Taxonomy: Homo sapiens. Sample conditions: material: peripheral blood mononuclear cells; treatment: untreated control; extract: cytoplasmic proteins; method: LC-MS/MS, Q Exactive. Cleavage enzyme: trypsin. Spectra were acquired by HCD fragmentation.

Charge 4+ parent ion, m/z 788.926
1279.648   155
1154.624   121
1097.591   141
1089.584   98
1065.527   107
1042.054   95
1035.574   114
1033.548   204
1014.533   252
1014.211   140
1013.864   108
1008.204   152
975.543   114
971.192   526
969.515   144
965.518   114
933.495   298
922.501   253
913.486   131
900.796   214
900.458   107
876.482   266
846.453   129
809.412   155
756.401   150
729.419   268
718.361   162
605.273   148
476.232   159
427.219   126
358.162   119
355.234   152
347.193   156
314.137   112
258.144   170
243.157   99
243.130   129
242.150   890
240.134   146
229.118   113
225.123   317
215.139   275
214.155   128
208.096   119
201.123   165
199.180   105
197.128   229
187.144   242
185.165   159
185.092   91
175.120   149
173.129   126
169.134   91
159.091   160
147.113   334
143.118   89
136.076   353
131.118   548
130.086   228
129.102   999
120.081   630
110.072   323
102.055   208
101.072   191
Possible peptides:
#1 IQLVEEELDRAQERLATALQKLEEAEK - probable, 90%
Formula: C135H230N38O48
Annotation: 147.113 (y1); 347.193 (y3); 476.232 (y4); 605.273 (y5); 718.361 (y6); 846.453 (y7); 900.458 (y23+++); 933.495 (y24+++); 971.192 (y25+++); 1013.864 (y26+++); 242.150 (b2); 355.234 (b3); 1033.548 (b18++); 129.102 (y1-H2O); 130.086 (y1-NH3); 258.144 (y2-H2O); 225.123 (b2-NH3); 1279.648 (b11-NH3); 214.155 (a2); 358.162 (VEE internal); 101.072 (Imm-Q); 102.055 (Imm-E); 900.796 (y23+++ isotope)